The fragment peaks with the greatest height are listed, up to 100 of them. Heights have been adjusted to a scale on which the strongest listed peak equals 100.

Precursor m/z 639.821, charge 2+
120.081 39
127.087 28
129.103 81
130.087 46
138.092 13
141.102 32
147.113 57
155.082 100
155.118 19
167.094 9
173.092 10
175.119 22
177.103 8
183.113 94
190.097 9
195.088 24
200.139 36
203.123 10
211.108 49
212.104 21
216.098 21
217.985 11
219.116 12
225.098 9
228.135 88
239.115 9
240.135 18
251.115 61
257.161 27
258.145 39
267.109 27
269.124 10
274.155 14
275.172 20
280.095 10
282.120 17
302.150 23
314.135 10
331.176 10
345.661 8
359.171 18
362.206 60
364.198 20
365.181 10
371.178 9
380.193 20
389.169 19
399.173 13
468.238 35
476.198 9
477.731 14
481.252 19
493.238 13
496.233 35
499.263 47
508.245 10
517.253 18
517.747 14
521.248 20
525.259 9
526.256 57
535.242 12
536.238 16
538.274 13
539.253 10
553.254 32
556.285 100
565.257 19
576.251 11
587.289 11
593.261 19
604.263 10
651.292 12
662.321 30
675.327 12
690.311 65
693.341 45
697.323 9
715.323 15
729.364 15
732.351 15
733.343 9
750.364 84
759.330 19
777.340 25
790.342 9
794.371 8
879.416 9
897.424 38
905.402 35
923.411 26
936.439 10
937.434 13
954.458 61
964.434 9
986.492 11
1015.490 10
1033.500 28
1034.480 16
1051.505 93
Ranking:
- INPGFGHGHSQK | near certain
PTMs: none | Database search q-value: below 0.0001 | Protein match: Diaminopimelate decarboxylase (lysA, B4EUS9) | Location: 136-147 | Order not shown by the fragments: I1-N2
Labelled peaks: 147.113 [y1+] | 275.172 [y2+] | 362.206 [y3+] | 499.263 [y4+] | 556.285 [y5+] | 693.341 [y6+] | 750.364 [y7+] | 897.424 [y8+] | 954.458 [y9+] | 477.731 [y9++] | 1051.505 [y10+] | 526.256 [y10++] | 228.135 [b2+] | 129.103 [y1-H2O+] | 130.087 [y1-NH3+] | 257.161 [y2-H2O+] | 258.145 [y2-NH3+] | 481.252 [y4-H2O+] | 538.274 [y5-H2O+] | 539.253 [y5-NH3+] | 675.327 [y6-H2O+] | 732.351 [y7-H2O+] | 733.343 [y7-NH3+] | 879.416 [y8-H2O+] | 936.439 [y9-H2O+] | 937.434 [y9-NH3+] | 1033.500 [y10-H2O+] | 1034.480 [y10-NH3+] | 517.253 [y10-H2O++] | 517.747 [y10-NH3++] | 211.108 [b2-NH3+] | 364.198 [b4-H2O+] | 365.181 [b4-NH3+] | 200.139 [a2+] | 127.087 [int. PG-CO] | 155.082 [int. PG] | 167.094 [int. GH-CO] | 195.088 [int. GH] | 212.104 [int. NP] | 216.098 [int. SQ] | 225.098 [int. HS] | 269.124 [int. NPG] | 282.120 [int. GHS] | 302.150 [int. PGF] | 359.171 [int. PGFG] | 389.169 [int. GHGH] | 496.233 [int. PGFGH] | 553.254 [int. PGFGHG] | 120.081 [immonium F]

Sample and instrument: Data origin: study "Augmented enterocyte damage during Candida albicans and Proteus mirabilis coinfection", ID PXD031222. Species listed for the study: Candida albicans and Proteus mirabilis HI4320. Sample details: strain: HI4320; medium: KBM cell culture medium; treatment: none (unconditioned medium); time: 5 h. Proteins were cut into peptides with trypsin. Instrument | Q Exactive HF.